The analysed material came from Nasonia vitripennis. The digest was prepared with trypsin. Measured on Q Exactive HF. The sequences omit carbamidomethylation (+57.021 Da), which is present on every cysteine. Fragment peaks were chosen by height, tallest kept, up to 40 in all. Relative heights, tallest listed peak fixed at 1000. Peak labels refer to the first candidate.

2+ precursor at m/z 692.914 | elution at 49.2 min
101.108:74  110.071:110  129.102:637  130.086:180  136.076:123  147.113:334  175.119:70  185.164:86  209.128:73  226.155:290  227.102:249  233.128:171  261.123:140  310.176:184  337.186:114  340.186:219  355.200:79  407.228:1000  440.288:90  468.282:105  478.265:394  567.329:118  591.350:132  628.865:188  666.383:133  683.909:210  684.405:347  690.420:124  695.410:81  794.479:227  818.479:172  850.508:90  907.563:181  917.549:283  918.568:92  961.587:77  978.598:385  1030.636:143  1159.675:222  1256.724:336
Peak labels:
* 101.108 = a1
* 129.102 = y1-H2O
* 130.086 = y1-NH3
* 136.076 = immonium Y
* 147.113 = y1
* 209.128 = b2-NH3
* 226.155 = b2
* 227.102 = internal PE
* 233.128 = internal PY-CO
* 261.123 = internal PY
* 310.176 = y2
* 337.186 = b3-H2O
* 340.186 = internal PEI
* 355.200 = b3
* 407.228 = y3
* 440.288 = a4
* 468.282 = b4
* 478.265 = y4
* 591.350 = y5
* 628.865 = y11++
* 666.383 = internal PEIVQV
* 683.909 = prec-H2O++
* 684.405 = prec-NH3++
* 690.420 = y6
* 695.410 = b6
* 794.479 = b7
* 818.479 = y7
* 907.563 = b8
* 917.549 = y8
* 978.598 = b9
* 1030.636 = y9
* 1159.675 = y10
* 1256.724 = y11
Likeliest peptide: KPEIVQVIAPYK [99%]
Elemental formula: C66H109N15O17
Bonds covered: 11 of 11
Measured neutral mass: 1383.813 Da
Stretches of unproven order: none